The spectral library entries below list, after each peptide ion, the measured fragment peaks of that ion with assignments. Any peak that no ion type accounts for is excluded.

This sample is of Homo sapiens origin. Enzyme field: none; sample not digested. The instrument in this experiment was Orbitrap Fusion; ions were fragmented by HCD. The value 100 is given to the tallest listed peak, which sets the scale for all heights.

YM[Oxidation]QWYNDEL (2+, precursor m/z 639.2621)
- 101.0707 : 16 = Imm-Q
- 102.0546 : 46 = Imm-E
- 132.1016 : 62 = y1
- 136.0754 : 100 = Imm-Y
- 159.0914 : 25 = Imm-W
- 243.1336 : 38 = y2-18
- 311.1060 : 43 = b2
- 359.1199 : 29 = internal NDE
- 375.1671 : 18 = b3-64
- 439.1646 : 61 = b3
- 490.2144 : 36 = y4
- 522.1833 : 16 = internal YNDE
- 597.2488 : 19 = a4
- 625.2441 : 75 = b4
- 630.7490 : 16 = p-17(2+)
- 653.2787 : 25 = y5
- 788.3068 : 85 = b5
- 902.3499 : 36 = b6
- 1017.3757 : 55 = b7
- 1129.3965 : 16 = b8-17
- 1146.4198 : 63 = b8
Reliability: near certain

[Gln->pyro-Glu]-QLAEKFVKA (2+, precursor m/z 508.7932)
- 84.0443 : 23 = a1
- 84.0806 : 76 = Imm-K-17
- 86.0963 : 100 = Imm-L/I
- 102.0548 : 22 = Imm-E
- 120.0807 : 18 = Imm-F
- 197.1286 : 36 = a2
- 201.1235 : 19 = y2-17
- 218.1501 : 31 = y2
- 225.1237 : 7 = b2
- 296.1608 : 7 = b3
- 375.2391 : 8 = internal KFV
- 476.2499 : 7 = internal AEKF
- 500.2815 : 6 = p-17(2+)
- 503.3360 : 7 = internal KFVK
- 553.2999 : 6 = b5
- 592.3817 : 9 = y5
- 682.3561 : 15 = b6-18
- 700.3667 : 23 = b6
- 771.4357 : 7 = a7
- 799.4348 : 17 = b7
Reliability: near certain

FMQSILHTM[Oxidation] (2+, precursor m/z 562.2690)
- 84.0443 : 7 = Imm-Q-17
- 86.0964 : 67 = Imm-L/I
- 101.0709 : 6 = Imm-Q
- 104.0528 : 5 = Imm-M
- 110.0712 : 22 = Imm-H
- 120.0808 : 100 = Imm-F
- 251.1217 : 18 = a2
- 279.1165 : 8 = b2
- 352.1984 : 4 = internal LHT
- 404.1608 : 6 = y3
- 517.2455 : 7 = y4
- 553.2668 : 4 = p-18(2+)
- 717.3596 : 14 = y6
- 828.3931 : 7 = y7-17
- 845.4169 : 16 = y7
Reliability: near certain

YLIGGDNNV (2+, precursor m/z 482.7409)
- 86.0964 : 74 = Imm-L/I
- 87.0552 : 24 = Imm-N
- 88.0392 : 8 = Imm-D
- 118.0862 : 28 = y1
- 136.0757 : 100 = Imm-Y
- 171.1129 : 5 = internal IG
- 202.0825 : 6 = internal DN-28
- 230.0774 : 7 = internal DN
- 232.1295 : 6 = y2
- 249.1601 : 84 = a2
- 277.1551 : 67 = b2
- 343.1613 : 8 = internal IGGD
- 344.1202 : 5 = internal DNN
- 390.2394 : 19 = b3
- 473.7376 : 6 = p-18(2+)
- 558.2164 : 10 = y6-17
- 575.2433 : 14 = y6
- 619.3092 : 7 = b6
- 671.2993 : 10 = y7-17
- 688.3269 : 20 = y7
- 733.3521 : 9 = b7
- 830.3694 : 11 = b8-17
- 847.3950 : 26 = b8
Reliability: near certain

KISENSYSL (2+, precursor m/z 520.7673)
- 84.0443 : 3 = Imm-E-18
- 84.0807 : 33 = Imm-K-17
- 86.0964 : 77 = Imm-L/I
- 87.0552 : 4 = Imm-N
- 132.1019 : 83 = y1
- 136.0757 : 78 = Imm-Y
- 201.1236 : 11 = y2-18
- 202.0826 : 4 = internal NS
- 214.1917 : 4 = a2
- 217.0823 : 6 = internal SE
- 219.1342 : 100 = y2
- 223.1080 : 6 = internal SY-28
- 242.1866 : 7 = b2
- 251.1030 : 7 = internal SY
- 301.2242 : 4 = a3
- 313.1149 : 3 = internal SEN-18
- 329.2191 : 4 = b3
- 331.1255 : 6 = internal SEN
- 365.1457 : 3 = internal NSY
- 382.1976 : 4 = y3
- 411.7046 : 3 = b7(2+)
- 418.1577 : 7 = internal SENS
- 446.2147 : 7 = b8-18(2+)
- 455.2201 : 24 = b8(2+)
- 458.2617 : 7 = b4
- 511.7622 : 37 = p-18(2+)
- 555.2787 : 6 = b5-17
- 572.3050 : 8 = b5
- 583.2728 : 3 = y5
- 631.3422 : 5 = a6
- 641.3261 : 11 = b6-18
- 642.3164 : 7 = b6-17
- 659.3369 : 30 = b6
- 794.4048 : 9 = a7
- 799.3482 : 6 = y7
- 804.3889 : 8 = b7-18
- 805.3768 : 8 = b7-17
- 822.4000 : 89 = b7
- 881.4370 : 4 = a8
- 891.4210 : 17 = b8-18
- 909.4321 : 69 = b8
Reliability: near certain

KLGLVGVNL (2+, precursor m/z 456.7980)
- 84.0806 : 58 = Imm-K-17
- 86.0963 : 100 = Imm-L/I
- 87.0551 : 22 = Imm-N
- 129.1021 : 39 = internal VG-28
- 132.1018 : 42 = y1
- 157.0971 : 10 = internal VG
- 171.1128 : 4 = internal LG
- 214.1188 : 3 = internal VN
- 214.1913 : 3 = a2
- 225.1598 : 6 = b2-17
- 228.1344 : 7 = y2-18
- 229.1184 : 21 = y2-17
- 242.1865 : 5 = b2
- 246.1450 : 43 = y2
- 270.1815 : 4 = internal GLV
- 271.1402 : 5 = internal GVN
- 271.2131 : 3 = a3
- 282.1815 : 5 = b3-17
- 284.1971 : 5 = internal LGL
- 299.2083 : 5 = b3
- 327.2029 : 9 = y3-18
- 334.2289 : 4 = b7(2+)
- 384.2972 : 8 = a4
- 385.2084 : 3 = y4-17
- 391.2506 : 9 = b8(2+)
- 402.2350 : 10 = y4
- 412.2923 : 20 = b4
- 447.7921 : 9 = p-18(2+)
- 448.2879 : 9 = p-17(2+)
- 483.3654 : 9 = a5
- 501.3036 : 7 = y5
- 511.3607 : 35 = b5
- 540.3878 : 6 = a6
- 550.3723 : 4 = b6-18
- 568.3821 : 40 = b6
- 639.4551 : 9 = a7
- 649.4395 : 3 = b7-18
- 667.4503 : 65 = b7
- 764.4661 : 5 = b8-17
- 781.4929 : 54 = b8
Reliability: near certain